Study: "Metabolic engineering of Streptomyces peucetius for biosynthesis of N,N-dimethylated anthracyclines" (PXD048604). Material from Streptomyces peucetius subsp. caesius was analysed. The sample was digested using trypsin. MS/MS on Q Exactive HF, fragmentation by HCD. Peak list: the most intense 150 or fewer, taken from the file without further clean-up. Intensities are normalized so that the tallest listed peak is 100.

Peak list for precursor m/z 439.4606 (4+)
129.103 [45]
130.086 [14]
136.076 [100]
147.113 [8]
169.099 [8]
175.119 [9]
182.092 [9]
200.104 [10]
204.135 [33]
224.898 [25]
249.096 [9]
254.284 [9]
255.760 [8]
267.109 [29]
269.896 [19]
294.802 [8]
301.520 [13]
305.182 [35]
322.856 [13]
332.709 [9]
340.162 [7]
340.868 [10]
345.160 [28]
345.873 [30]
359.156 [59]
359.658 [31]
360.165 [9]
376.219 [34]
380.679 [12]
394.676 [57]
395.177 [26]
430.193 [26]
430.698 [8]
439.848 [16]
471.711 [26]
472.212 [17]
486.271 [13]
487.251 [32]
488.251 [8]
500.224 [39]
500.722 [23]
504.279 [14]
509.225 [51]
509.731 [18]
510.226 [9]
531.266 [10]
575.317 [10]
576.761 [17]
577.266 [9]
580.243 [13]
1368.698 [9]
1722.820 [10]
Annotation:
ion	m/z
y1	147.113
y2	204.135
y3	305.182
y4	376.219
y5	504.279
y6	575.317
b2	267.109
b6	580.243
b7 2+	359.156
b8 2+	394.676
b9 2+	430.193
b11 2+	509.225
y1-H2O	129.103
y1-NH3	130.086
y5-H2O	486.271
y5-NH3	487.251
b2-H2O	249.096
b10-H2O 2+	471.711
b11-H2O 2+	500.224
internal AQ	200.104
imm(Y)	136.076
b7 2+ isotope	359.658
b8 2+ isotope	395.177
b9 2+ isotope	430.698
b10-H2O 2+ isotope	472.212
y5-NH3 isotope	488.251
b11-H2O 2+ isotope	500.722
b11 2+ isotope	509.731
Leading candidate: HEQGAGHAATGYAQATGK [very strong, 99%]
Modifications: none; Intensity explained: 72%; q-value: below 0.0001; Residues whose order the peaks leave open: H1-E2, Q3-G6, T10-G11